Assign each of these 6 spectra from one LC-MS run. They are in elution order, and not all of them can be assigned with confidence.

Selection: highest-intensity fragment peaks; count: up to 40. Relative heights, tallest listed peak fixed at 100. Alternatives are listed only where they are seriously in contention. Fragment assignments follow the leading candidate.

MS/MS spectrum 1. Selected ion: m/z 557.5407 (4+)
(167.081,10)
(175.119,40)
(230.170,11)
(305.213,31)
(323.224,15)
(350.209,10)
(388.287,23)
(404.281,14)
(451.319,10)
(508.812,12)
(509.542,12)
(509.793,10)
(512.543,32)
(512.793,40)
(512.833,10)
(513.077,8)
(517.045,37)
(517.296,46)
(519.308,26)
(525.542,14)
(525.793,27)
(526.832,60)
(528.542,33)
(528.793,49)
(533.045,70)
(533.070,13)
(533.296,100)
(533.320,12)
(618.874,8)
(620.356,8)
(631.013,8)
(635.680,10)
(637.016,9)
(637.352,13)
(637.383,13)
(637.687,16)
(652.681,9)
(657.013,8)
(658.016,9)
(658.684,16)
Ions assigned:
  175.119 y1 +R
  404.281 b1 +[TMTpro]-V
  519.308 b2 +D
  620.356 b3 +T
  526.832 b4^2 +K[TMTpro]
  618.874 b6^2 +PS
  533.045 precursor-H3PO4^4
  305.213 cleaved tag
  533.296 precursor-H3PO4^4 iso1
Ranking: {"[TMTpro]-VDTK[TMTpro]PSATSSS[Phospho]M[Oxidation]RR": "30%", "[TMTpro]-VDTK[TMTpro]PSATSS[Phospho]SM[Oxidation]RR": "25%", "[TMTpro]-VDTK[TMTpro]PSATS[Phospho]SSM[Oxidation]RR": "20%", "[TMTpro]-VDTK[TMTpro]PSAT[Phospho]SSSM[Oxidation]RR": "10%"}
Positional isomers that this scan does not fully resolve.
From protein: Solute carrier family 45 member 4 (SLC45A4, Q5BKX6)
Residues: 401-414

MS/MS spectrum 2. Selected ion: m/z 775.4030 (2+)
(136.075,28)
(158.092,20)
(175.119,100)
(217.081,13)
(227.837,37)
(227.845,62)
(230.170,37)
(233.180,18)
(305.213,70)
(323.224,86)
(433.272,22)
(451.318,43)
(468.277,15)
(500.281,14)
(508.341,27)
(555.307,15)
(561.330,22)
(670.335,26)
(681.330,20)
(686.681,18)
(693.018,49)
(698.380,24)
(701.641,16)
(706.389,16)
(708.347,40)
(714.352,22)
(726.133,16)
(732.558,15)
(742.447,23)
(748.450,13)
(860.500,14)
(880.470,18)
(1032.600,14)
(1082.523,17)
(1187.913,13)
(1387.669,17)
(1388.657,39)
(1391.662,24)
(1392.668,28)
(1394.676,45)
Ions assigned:
  451.318 y1 +K[TMTpro]
  508.341 y2 +G
  880.470 y5 +NEE
  1082.523 y7 +SD
  468.277 b1 +[TMTpro]-Y
  555.307 b2 +S
  670.335 b3 +D
  136.075 imm Y
  305.213 cleaved tag
Ranking: {"[TMTpro]-YSDNEEGK[TMTpro]": "99%"}
Modified residues: a TMTpro tag on the N-terminus and a TMTpro tag on K8
Calculated monoisotopic mass: 1548.7917 Da
Explained intensity: 22%
Cleavages seen: 5 of 7
From protein: Lamina-associated polypeptide 2, isoform alpha (TMPO, P42166)
Residues: 183-190

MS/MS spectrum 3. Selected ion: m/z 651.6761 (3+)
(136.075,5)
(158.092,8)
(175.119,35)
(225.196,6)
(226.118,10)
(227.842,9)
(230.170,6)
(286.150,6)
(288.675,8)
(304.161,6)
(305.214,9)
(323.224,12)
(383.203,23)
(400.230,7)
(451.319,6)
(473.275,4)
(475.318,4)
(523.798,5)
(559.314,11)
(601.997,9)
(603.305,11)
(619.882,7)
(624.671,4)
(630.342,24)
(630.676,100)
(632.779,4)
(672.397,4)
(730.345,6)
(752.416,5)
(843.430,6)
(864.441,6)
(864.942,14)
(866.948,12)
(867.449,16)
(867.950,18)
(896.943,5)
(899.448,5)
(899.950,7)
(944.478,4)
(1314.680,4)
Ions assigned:
  175.119 y1 +R
  304.161 y2 +E
  288.675 b2^2 +[TMTpro]-RD
  473.275 b5^2 +IQQ
  523.798 b6^2 +T
  158.092 y1-NH3
  286.150 y2-H2O
  730.345 y6-CH4SO
  843.430 y7-CH4SO
  944.478 y8-CH4SO
  559.314 b2-NH3
  672.397 b3-NH3
  630.342 precursor-CH4SO^3
  305.214 cleaved tag
Ranking: {"[TMTpro]-RDIQQTLTQNM[Oxidation]ER": "90%"}
Modified residues: a TMTpro tag on the N-terminus and oxidation on M11
Calculated monoisotopic mass: 1952.0070 Da
Explained intensity: 30%
Cleavages seen: 5 of 12
From protein: Exportin-5 (XPO5, Q9HAV4)
Residues: 176-188

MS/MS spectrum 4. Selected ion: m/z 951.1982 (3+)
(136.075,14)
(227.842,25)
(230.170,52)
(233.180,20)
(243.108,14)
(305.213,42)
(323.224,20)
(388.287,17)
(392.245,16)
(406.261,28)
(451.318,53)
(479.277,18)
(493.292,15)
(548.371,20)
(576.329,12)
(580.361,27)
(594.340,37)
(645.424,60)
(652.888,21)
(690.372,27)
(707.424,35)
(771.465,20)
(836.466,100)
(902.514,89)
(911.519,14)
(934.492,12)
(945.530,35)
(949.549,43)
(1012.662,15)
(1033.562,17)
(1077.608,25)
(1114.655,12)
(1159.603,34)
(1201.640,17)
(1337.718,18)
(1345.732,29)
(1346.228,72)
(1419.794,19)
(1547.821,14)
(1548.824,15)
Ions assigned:
  451.318 y1 +K[TMTpro]
  580.361 y2 +E
  1012.662 y3 +K[TMTpro]
  652.888 y5^2 +EY
  1419.794 y6 +D
  406.261 b1 +[TMTpro]-T
  493.292 b2 +S
  594.340 b3 +T
  707.424 b4 +L
  836.466 b5 +E
  949.549 b6 +L
  1077.608 b7 +Q
  1547.821 b11
  576.329 b3-H2O
  945.530 precursor-NH3^3
  243.108 int(QN)
  136.075 imm Y
  305.213 cleaved tag
  1548.824 b11 iso1
Ranking: {"[TMTpro]-TSTLELQNQLDEYK[TMTpro]EK[TMTpro]": "99%"}
Modified residues: a TMTpro tag on the N-terminus, a TMTpro tag on K14 and a TMTpro tag on K16
Calculated monoisotopic mass: 2850.5796 Da
Explained intensity: 48%
Cleavages seen: 12 of 15
From protein: Cingulin-like protein 1 (CGNL1, Q0VF96)
Residues: 966-981

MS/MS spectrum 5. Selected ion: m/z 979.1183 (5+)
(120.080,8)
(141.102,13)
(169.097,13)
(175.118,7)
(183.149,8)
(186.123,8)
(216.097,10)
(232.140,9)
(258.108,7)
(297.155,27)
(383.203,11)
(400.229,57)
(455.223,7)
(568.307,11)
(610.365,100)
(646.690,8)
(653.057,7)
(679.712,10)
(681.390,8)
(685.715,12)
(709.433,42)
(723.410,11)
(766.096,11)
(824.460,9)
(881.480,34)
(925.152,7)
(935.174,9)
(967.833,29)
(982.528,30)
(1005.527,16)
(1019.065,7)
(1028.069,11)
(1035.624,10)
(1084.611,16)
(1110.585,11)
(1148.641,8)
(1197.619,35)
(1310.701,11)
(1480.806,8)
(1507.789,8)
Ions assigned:
  175.118 y1 +R
  232.140 y2 +G
  400.229 y4 +PA
  610.365 y6 +PL
  709.433 y7 +V
  824.460 y8 +D
  881.480 y9 +G
  982.528 y10 +T
  1110.585 y11 +Q
  1197.619 y12 +S
  1310.701 y13 +L
  1480.806 y15 +GL
  1028.069 b9^2
  685.715 b9^3
  1084.611 b10^2 +I
  723.410 b10^3
  1148.641 b11^2 +Q
  766.096 b11^3
  967.833 b16^3
  1507.789 b17^2 +L
  1005.527 b17^3
  383.203 y4-NH3
  1019.065 b9-H2O^2
  1035.624 b10-H3PO4^2
  141.102 int(PA-CO)
  169.097 int(PA)
  216.097 int(SQ)
  258.108 int(QE)
  297.155 int(PAQ)
  455.223 int(PAQTG)
  568.307 int(PAQTGL)
Ranking: {"[TMTpro]-K[TMTpro]K[TMTpro]S[Phospho]M[Oxidation]EELTVIQC[Carbamidomethyl]TSQELPAQTGLLSQTGDVPLPAGR": "55%", "[TMTpro]-K[TMTpro]K[TMTpro]SM[Oxidation]EELT[Phospho]VIQC[Carbamidomethyl]TSQELPAQTGLLSQTGDVPLPAGR": "30%"}
Positional isomers that this scan does not fully resolve.
From protein: Uncharacterized protein FLJ45252 (Q6ZSR9)
Residues: 173-208

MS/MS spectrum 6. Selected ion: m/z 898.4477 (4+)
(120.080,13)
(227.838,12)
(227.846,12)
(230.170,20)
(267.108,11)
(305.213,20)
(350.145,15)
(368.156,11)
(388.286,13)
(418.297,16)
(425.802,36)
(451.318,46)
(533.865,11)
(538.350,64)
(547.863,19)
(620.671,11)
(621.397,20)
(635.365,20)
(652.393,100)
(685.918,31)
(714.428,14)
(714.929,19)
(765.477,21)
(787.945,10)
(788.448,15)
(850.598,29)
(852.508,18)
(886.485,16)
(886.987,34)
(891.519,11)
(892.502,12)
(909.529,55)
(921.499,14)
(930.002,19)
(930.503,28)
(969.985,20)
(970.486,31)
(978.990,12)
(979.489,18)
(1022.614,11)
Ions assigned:
  451.318 y1 +K[TMTpro]
  538.350 y2 +S
  652.393 y3 +N
  765.477 y4 +L
  852.508 y5 +S
  909.529 y6 +G
  1022.614 y7 +I
  418.297 b1 +[TMTpro]-L
  850.598 b2 +K[TMTpro]
  425.802 b2^2
  547.863 b4^2 +PF
  621.397 b5^2 +F
  685.918 b6^2 +E
  714.428 b7^2 +G
  787.945 b8^2 +M[Oxidation]
  978.990 b11^2 +S[Phospho]QS
  635.365 y3-NH3
  891.519 y6-H2O
  892.502 y6-NH3
  886.485 b10-H3PO4^2
  930.002 b11-H3PO4^2
  969.985 b11-H2O^2
  120.080 imm F
  305.213 cleaved tag
  714.929 b7^2 iso1
  788.448 b8^2 iso1
  930.503 b11-H3PO4^2 iso1
  970.486 b11-H2O^2 iso1
  979.489 b11^2 iso1
Ranking: {"[TMTpro]-LK[TMTpro]PFFEGM[Oxidation]S[Phospho]QSSS[Phospho]QTEIGSLNSK[TMTpro]": "30%", "[TMTpro]-LK[TMTpro]PFFEGM[Oxidation]S[Phospho]QSSSQT[Phospho]EIGSLNSK[TMTpro]": "20%", "[TMTpro]-LK[TMTpro]PFFEGM[Oxidation]S[Phospho]QSS[Phospho]SQTEIGSLNSK[TMTpro]": "20%", "[TMTpro]-LK[TMTpro]PFFEGM[Oxidation]SQS[Phospho]SS[Phospho]QTEIGSLNSK[TMTpro]": "5%"}
Positional isomers that this scan does not fully resolve.

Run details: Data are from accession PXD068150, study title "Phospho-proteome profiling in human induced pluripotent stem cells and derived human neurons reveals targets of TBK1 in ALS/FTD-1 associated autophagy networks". Sampled organism(s): Homo sapiens. Sample details: method: TMTpro 18-plex, Orbitrap HCD MS2. Digestion was done with trypsin. Fragmentation by HCD.